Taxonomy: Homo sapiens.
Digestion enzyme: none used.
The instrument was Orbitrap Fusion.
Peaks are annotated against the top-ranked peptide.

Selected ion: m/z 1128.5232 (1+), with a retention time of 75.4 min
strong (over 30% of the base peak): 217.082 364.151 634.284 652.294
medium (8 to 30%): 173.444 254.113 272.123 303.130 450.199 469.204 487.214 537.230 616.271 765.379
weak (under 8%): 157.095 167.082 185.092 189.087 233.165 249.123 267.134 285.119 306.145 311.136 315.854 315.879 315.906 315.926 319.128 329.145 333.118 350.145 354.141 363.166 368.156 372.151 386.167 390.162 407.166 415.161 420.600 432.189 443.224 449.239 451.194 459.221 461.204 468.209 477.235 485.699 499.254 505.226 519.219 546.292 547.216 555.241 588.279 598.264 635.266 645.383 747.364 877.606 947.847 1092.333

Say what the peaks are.
267.13 (y2), 468.21 (y5), 555.24 (y6), 652.29 (y7), 765.38 (y8), 217.08 (b2), 364.15 (b3), 477.24 (b4), 249.12 (y2-18), 306.15 (y3-18), 363.17 (y4-18), 450.20 (y5-18), 537.23 (y6-18), 634.28 (y7-18), 747.36 (y8-18), 189.09 (a2), 449.24 (a4), 157.10 (internal PS-28), 167.08 (internal PS-18), 185.09 (internal PS), 254.11 (internal PSS-18), 272.12 (internal PSS), 303.13 (internal SGGT), 329.15 (internal PSSG), 386.17 (internal PSSGG), 487.21 (internal PSSGGT)

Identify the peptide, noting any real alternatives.
SEFLPSSGGTF
Confidence in the match: 0.99

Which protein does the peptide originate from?
Protein transport protein Sec31A (SEC31A, O94979), residues 551 to 561.